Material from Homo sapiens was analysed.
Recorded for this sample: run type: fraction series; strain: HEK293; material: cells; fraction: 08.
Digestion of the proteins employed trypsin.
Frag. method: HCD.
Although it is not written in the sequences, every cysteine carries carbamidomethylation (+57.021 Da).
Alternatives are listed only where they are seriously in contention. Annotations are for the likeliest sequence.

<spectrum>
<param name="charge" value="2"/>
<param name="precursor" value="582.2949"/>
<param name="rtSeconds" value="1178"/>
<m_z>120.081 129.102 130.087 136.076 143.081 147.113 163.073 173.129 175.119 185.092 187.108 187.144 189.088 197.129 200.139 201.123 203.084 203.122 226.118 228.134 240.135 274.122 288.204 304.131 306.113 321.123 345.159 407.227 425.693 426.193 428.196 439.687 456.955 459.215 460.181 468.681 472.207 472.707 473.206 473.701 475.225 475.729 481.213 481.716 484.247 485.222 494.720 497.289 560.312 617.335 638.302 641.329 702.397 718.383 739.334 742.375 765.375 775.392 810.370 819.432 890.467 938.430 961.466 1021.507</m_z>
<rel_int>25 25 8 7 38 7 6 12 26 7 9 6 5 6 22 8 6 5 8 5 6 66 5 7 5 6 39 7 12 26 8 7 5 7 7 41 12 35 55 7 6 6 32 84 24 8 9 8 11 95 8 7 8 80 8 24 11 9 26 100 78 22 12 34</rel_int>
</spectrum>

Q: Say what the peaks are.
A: y1 +R 175.119, y2 +L 288.204, y5 +GTN 560.312, y6 +G 617.335, y7 +T 718.383, y8 +T 819.432, y9 +A 890.467, y10 +M 1021.507, b1 +[+43.0058]-V 143.081, b2 +M 274.122, b3 +A 345.159, b4-H2O 428.196, internal NL-CO 200.139, internal MA 203.084, internal NL 228.134, internal MAT 304.131

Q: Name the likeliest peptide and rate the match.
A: [+43.0058]-VMATTGGTNLR
Match probability: 99%
Other possibilities: nothing close